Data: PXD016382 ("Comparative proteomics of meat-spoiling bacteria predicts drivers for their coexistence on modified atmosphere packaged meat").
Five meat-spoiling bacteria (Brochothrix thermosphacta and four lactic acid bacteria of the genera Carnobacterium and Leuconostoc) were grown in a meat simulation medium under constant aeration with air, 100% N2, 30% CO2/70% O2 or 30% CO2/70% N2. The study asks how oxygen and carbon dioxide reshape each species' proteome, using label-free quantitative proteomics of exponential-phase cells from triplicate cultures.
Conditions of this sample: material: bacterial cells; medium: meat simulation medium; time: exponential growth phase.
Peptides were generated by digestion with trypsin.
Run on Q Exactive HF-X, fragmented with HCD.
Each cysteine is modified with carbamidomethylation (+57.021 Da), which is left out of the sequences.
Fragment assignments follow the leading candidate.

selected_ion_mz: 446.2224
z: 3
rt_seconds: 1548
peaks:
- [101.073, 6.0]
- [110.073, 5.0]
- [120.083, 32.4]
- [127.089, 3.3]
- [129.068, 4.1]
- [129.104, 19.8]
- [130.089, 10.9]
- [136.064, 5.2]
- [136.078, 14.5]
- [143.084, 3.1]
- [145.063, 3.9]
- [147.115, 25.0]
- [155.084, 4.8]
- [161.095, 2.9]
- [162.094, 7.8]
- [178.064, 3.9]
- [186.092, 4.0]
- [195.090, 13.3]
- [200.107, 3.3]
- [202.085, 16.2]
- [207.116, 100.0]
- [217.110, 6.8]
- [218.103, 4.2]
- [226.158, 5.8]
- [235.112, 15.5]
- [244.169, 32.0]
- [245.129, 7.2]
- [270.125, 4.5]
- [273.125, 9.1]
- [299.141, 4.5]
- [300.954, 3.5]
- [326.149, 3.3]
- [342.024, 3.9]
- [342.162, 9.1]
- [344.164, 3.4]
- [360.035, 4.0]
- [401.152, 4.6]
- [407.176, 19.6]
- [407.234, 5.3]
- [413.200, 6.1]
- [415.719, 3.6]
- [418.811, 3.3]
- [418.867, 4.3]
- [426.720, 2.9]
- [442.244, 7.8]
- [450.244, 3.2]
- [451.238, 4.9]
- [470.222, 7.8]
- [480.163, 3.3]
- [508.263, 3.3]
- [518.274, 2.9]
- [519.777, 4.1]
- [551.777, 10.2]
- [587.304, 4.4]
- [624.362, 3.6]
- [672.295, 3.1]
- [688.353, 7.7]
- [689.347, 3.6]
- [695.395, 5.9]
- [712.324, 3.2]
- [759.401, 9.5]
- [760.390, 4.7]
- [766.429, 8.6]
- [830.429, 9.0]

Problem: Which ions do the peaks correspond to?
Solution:
- 147.115: y1+ +K
- 450.244: y4+ +M(ox)GV
- 587.304: y5+ +H
- 688.353: y6+ +T
- 830.429: y8+ +AA
- 415.719: y8++
- 451.238: y9++ +A
- 508.263: y11++ +GG
- 551.777: y12++ +S
- 235.112: b2+ +SF
- 129.104: y1-H2O+
- 130.089: y1-NH3+
- 217.110: y4-NH3++
- 695.395: y7-CH4SO+
- 766.429: y8-CH4SO+
- 519.777: y12-CH4SO++
- 207.116: a2+
- 101.073: int(GA-CO)
- 129.068: int(GA)
- 143.084: int(AA)
- 145.063: int(SG)
- 186.092: int(GGA)
- 200.107: int(GAA)
- 202.085: int(SGG)
- 273.125: int(SGGA)
- 110.073: immonium H
- 120.083: immonium F

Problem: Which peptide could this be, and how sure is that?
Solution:
* SFSGGAAATHM(ox)GVK 0.99

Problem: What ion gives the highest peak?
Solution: m/z 207.116 = a2+; the first 2 residues (SF), charge 1+, minus CO.

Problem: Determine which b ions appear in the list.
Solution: b2.